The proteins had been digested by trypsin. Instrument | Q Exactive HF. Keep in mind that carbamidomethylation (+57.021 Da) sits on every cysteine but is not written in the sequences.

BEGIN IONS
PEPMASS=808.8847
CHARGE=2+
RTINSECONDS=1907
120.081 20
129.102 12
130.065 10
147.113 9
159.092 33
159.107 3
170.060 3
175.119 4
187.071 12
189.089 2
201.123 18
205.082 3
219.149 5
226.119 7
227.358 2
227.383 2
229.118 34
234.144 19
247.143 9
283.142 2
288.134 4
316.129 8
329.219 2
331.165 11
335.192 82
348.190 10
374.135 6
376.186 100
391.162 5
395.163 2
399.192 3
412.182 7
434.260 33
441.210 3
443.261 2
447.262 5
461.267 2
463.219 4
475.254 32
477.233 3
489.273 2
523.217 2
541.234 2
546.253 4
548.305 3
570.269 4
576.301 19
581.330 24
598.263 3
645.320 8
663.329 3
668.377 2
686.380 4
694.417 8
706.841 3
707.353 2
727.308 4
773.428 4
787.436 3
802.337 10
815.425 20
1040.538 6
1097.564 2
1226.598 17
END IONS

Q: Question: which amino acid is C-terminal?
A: G = glycine.

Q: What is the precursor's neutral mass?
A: By the relation M = (m/z − 1.00728) × 2, M is 1615.755 Da.

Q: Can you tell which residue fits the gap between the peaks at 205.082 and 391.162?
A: Spacing 186.080 -> tryptophan (W), residue mass 186.079.

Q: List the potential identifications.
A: KVTNGSVEPQGEWEG
ID confidence: secure, 99%
Alternative assignments: none

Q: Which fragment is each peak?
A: [(159.092, "immonium W"), (187.071, "y2-H2O"), (205.082, "y2"), (329.219, "b3"), (391.162, "y3"), (443.261, "b4"), (668.377, "b7-H2O"), (686.380, "b7"), (706.841, "b13++"), (787.436, "a8"), (802.337, "y7"), (815.425, "b8"), (1040.538, "b10"), (1097.564, "b11"), (1226.598, "b12")]

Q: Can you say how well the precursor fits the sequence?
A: Calc. m/z 808.8812, error +4.3 ppm.